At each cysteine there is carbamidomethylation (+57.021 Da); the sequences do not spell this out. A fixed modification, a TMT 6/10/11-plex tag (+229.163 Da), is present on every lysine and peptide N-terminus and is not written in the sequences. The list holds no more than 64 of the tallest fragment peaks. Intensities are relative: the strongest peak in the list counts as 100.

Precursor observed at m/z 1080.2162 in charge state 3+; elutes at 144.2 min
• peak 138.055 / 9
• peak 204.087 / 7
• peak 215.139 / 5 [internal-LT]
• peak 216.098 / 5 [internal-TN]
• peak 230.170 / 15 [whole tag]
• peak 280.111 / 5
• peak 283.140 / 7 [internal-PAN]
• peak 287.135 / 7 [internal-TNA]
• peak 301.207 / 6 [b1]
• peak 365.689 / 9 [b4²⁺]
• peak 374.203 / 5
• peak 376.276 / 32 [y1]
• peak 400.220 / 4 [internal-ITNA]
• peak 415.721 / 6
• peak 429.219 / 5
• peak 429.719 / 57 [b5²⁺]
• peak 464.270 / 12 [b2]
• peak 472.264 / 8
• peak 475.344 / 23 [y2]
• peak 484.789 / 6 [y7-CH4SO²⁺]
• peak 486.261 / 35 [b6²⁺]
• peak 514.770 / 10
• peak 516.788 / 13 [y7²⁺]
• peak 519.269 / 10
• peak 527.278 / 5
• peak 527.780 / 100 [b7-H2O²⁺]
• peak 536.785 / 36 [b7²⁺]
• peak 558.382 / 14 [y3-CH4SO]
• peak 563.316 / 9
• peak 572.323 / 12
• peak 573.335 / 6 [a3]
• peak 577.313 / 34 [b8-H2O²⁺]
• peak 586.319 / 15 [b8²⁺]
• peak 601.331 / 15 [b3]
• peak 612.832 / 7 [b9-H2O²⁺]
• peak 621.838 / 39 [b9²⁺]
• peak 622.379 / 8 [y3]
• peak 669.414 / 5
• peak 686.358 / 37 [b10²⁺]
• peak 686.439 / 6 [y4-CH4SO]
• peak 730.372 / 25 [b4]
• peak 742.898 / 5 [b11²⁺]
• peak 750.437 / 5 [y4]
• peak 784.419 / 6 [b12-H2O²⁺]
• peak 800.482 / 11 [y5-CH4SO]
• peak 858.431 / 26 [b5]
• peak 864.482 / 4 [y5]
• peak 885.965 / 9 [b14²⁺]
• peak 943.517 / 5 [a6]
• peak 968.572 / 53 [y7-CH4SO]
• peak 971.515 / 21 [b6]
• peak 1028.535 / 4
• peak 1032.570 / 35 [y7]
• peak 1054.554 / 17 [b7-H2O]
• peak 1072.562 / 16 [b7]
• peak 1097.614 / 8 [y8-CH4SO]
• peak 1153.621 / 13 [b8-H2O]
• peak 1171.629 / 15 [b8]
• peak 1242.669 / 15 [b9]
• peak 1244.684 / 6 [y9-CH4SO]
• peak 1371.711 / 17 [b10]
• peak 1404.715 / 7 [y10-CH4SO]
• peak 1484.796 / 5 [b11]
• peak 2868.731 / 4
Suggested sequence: AYHEQLTVAEITNACFEPANQM[Oxidation]VK
P(correct): 0.99
Chemical formula: C136[13C]8H226N34[15N]2O44S2
Calculated mass: 3237.6204 Da
Error: +2.0 ppm
Bonds covered: 18 of 23
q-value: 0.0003
Protein: Tubulin alpha-1C chain (TUBA1C, Q9BQE3)
Taxon: Homo sapiens
Precursor neutral mass: 3237.627 Da
Order not fixed by the main ion series: T12-A14, C15-E17, P18-A19

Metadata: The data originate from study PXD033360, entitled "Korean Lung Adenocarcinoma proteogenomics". Sample source (organism): Homo sapiens. The sample: material: lung tissue; clinical group: never-smoker lung adenocarcinoma without EGFR or ALK alteration; extract: tryptic peptides, high-pH reversed-phase fraction, global proteome; fraction: 6. Proteins were digested with trypsin. Which instrument and fragmentation? Q Exactive and HCD.